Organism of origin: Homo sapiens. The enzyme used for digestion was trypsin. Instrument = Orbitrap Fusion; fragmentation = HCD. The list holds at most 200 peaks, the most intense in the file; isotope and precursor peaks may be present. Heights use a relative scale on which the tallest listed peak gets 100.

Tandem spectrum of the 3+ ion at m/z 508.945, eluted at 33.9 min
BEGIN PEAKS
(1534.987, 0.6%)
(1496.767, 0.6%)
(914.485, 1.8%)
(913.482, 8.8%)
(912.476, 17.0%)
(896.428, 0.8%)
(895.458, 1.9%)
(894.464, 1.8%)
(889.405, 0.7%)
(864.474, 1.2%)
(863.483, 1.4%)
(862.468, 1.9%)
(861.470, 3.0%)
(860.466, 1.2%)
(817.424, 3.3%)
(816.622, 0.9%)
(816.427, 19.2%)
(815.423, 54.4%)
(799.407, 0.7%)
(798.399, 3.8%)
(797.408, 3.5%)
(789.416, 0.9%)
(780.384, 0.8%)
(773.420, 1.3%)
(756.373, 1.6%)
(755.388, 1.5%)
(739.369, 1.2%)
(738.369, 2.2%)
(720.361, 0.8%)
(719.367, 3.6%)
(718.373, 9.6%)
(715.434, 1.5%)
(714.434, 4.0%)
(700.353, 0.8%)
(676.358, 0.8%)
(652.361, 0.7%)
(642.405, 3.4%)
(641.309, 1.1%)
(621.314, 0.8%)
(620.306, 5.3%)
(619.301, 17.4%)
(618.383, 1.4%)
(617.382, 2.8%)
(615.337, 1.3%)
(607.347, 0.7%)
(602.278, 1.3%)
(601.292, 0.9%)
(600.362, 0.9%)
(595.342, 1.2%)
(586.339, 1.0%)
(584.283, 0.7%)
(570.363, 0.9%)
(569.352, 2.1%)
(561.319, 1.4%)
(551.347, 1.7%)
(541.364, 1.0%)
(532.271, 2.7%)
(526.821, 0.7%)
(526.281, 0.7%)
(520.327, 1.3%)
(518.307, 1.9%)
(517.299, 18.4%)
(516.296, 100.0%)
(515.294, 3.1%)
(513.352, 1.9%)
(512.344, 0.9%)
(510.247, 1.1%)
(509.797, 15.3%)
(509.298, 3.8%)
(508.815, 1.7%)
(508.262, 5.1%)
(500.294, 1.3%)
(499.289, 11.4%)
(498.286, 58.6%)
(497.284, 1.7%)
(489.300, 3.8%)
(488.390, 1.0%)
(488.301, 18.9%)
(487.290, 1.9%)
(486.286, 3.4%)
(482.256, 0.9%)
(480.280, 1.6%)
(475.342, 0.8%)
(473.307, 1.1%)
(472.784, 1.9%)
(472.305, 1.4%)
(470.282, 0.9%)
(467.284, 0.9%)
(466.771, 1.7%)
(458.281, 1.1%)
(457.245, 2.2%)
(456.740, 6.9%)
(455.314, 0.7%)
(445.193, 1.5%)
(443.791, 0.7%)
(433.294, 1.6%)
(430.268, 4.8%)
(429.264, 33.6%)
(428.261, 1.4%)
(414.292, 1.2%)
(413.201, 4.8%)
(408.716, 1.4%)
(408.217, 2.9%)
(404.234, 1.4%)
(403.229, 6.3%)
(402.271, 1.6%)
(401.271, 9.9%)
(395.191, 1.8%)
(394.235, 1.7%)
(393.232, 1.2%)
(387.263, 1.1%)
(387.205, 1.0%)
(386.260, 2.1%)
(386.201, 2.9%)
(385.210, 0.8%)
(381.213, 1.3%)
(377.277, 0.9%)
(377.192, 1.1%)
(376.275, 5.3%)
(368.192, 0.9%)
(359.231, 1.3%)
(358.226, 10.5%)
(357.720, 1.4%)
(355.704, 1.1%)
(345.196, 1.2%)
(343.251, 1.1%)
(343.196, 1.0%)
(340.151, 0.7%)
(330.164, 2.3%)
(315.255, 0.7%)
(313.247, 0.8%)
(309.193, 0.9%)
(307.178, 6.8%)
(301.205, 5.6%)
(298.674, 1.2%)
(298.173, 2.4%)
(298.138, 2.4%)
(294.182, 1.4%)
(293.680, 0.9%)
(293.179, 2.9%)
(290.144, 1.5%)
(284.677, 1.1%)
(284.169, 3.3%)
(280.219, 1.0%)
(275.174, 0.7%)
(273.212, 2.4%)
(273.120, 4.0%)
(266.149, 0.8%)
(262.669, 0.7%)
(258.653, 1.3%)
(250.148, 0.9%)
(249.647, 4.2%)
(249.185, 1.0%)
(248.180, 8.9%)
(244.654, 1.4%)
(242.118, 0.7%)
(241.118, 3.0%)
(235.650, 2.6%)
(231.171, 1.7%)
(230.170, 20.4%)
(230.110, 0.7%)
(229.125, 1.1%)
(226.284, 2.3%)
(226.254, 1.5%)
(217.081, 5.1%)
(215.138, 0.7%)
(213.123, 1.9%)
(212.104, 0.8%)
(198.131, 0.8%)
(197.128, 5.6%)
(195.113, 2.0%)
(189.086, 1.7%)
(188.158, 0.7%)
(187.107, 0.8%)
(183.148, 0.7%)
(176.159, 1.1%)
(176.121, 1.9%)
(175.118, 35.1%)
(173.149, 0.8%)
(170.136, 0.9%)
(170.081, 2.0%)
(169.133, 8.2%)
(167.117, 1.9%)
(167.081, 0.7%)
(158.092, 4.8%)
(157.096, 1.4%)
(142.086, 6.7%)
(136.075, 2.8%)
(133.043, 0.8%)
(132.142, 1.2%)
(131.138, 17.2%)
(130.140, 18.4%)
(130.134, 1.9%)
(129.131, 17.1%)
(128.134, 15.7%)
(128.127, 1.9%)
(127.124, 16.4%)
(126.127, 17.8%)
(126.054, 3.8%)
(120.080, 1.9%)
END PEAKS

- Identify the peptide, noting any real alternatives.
  [+229.1629]-AGASPPPVSELDR
Conf.: 0.99

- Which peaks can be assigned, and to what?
  - 516.296: b4
- 498.286: b4-H2O
- 815.423: y7
- 175.118: y1
- 429.264: b3
- 230.170: whole tag
- 816.427: y7 isotope
- 488.301: a4
- 517.299: b4 isotope
- 130.140: reporter
- 126.127: reporter
- 619.301: y5
- 131.138: reporter
- 129.131: reporter
- 912.476: y8
- 127.124: reporter
- 128.134: reporter
- 499.289: b4-H2O isotope
- 358.226: b2
- 401.271: a3
- 718.373: y6
- 913.482: y8 isotope
- 169.133: internal PV-CO
- 456.740: y8++
- 403.229: y3
- 301.205: b1
- 197.128: internal PV
- 620.306: y5 isotope
- 217.081: internal SE
- 430.268: b3 isotope
- 158.092: y1-NH3
- 413.201: internal PVSE
- 273.120: y2-NH3
- 489.300: a4 isotope
- 798.399: y7-NH3
- 797.408: y7-H2O
- 817.424: y7 2nd isotope
- 386.201: y3-NH3
- 408.217: y7++
- 532.271: y4
- 273.212: a1
- 330.164: internal SEL
- 457.245: y8++ isotope
- 195.113: internal PP
- 130.134: reporter
- 518.307: b4 2nd isotope
- 128.127: reporter
- 167.117: internal PP-CO
- 895.458: y8-NH3
- 176.121: y1 isotope
- 894.464: y8-H2O
- 914.485: y8 2nd isotope
- 231.171: whole tag isotope
- 189.086: internal SE-CO
- 402.271: a3 isotope
- 445.193: internal SELD
- 290.144: y2
- 404.234: y3 isotope
- 294.182: internal PPV
- 408.716: y7++ isotope
- 381.213: internal PPVS
- 602.278: y5-NH3
- 359.231: b2 isotope
- 500.294: b4-H2O 2nd isotope
- 132.142: reporter isotope
- 595.342: b5-H2O
- 641.309: internal PVSELD
- 387.205: y3-NH3 isotope
- 601.292: y5-H2O
- 170.136: internal PV-CO isotope
- 621.314: y5 2nd isotope
- 700.353: y6-H2O
- 187.107: internal VS
- 198.131: internal PV isotope
- 799.407: y7-NH3 isotope
- 526.281: internal PVSEL

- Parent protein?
  Transmembrane protein 160 (TMEM160, Q9NX00), residues 45 to 57.

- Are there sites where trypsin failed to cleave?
  No missed cleavages.

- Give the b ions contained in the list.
  b1, b2, b3 and b4.

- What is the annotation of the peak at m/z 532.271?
  The annotation at m/z 532.271 is y4, which stands for the last 4 residues (ELDR), charge 1+.